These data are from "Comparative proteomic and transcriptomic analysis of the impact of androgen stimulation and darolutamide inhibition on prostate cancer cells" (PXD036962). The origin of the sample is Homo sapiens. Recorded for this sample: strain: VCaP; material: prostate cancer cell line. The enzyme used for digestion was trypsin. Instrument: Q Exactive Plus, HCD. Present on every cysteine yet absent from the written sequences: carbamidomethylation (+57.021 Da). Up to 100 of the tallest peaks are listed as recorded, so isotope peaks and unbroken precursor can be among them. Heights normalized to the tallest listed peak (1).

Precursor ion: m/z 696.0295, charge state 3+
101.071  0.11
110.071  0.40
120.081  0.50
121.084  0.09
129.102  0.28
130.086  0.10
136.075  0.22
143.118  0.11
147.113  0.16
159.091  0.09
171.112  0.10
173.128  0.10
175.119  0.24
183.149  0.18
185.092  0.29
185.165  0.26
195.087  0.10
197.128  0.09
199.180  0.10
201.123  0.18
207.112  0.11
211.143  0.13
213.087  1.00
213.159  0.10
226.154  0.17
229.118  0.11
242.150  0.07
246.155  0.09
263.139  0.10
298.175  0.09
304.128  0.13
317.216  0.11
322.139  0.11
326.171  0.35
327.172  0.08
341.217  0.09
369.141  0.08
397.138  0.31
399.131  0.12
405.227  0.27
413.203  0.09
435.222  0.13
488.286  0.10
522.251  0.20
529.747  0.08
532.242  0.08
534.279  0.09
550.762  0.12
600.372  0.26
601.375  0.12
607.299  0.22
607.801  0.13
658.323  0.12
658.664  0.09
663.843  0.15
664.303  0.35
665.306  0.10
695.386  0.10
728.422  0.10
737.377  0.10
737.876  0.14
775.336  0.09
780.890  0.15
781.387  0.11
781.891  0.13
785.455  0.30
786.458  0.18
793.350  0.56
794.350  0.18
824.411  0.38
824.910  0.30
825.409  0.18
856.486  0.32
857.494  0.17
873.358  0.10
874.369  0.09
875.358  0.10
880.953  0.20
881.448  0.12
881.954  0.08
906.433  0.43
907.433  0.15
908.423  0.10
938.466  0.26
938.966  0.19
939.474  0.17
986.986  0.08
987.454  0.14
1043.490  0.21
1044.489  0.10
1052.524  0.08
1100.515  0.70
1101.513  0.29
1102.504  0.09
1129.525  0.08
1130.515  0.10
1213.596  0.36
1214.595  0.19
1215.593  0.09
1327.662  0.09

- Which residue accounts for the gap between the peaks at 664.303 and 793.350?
  The gap equals 129.047 and corresponds to glutamate (E), which has a residue mass of 129.043.

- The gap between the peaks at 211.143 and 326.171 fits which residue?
  Observed 115.028, residue mass 115.027, matched to aspartate (D).

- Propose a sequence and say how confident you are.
  IPDISSFLLGHIEGSDMVR
Confidence: very strong, 99%
Close rivals: nothing close

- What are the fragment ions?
  m/z 110.071: imm H
m/z 120.081: imm F
m/z 121.084: imm F 13C
m/z 143.118: int LG-CO
m/z 171.112: int LG
m/z 173.128: int IS-CO
m/z 175.119: y1
m/z 183.149: a2
m/z 185.092: int PD-CO
m/z 195.087: int GH
m/z 201.123: int IS
m/z 211.143: b2
m/z 213.087: int PD
m/z 229.118: int DI
m/z 298.175: a3
m/z 304.128: int SSF-H2O
m/z 322.139: int SSF
m/z 326.171: b3
m/z 327.172: b3 13C
m/z 405.227: y3
m/z 413.203: int PDIS
m/z 435.222: int ISSF
m/z 522.251: y9++
m/z 550.762: y10++
m/z 607.299: y11++
m/z 607.801: y11++ 13C
m/z 663.843: y12++
m/z 664.303: y6
m/z 665.306: y6 13C
m/z 737.377: y13++
m/z 737.876: y13++ 13C
m/z 775.336: y7-H2O
m/z 780.890: y14++
m/z 781.387: y14++ 13C
m/z 781.891: y14++ 13C2
m/z 793.350: y7
m/z 794.350: y7 13C
m/z 824.411: y15++
m/z 824.910: y15++ 13C
m/z 825.409: y15++ 13C2
m/z 880.953: y16++
m/z 881.448: y16++ 13C
m/z 881.954: y16++ 13C2
m/z 906.433: y8
m/z 907.433: y8 13C
m/z 938.466: y17++
m/z 938.966: y17++ 13C
m/z 939.474: y17++ 13C2
m/z 986.986: y18++
m/z 1043.490: y9
m/z 1044.489: y9 13C
m/z 1100.515: y10
m/z 1101.513: y10 13C
m/z 1213.596: y11
m/z 1214.595: y11 13C
m/z 1215.593: y11 13C2

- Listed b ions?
  b2 and b3.

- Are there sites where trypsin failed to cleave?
  None.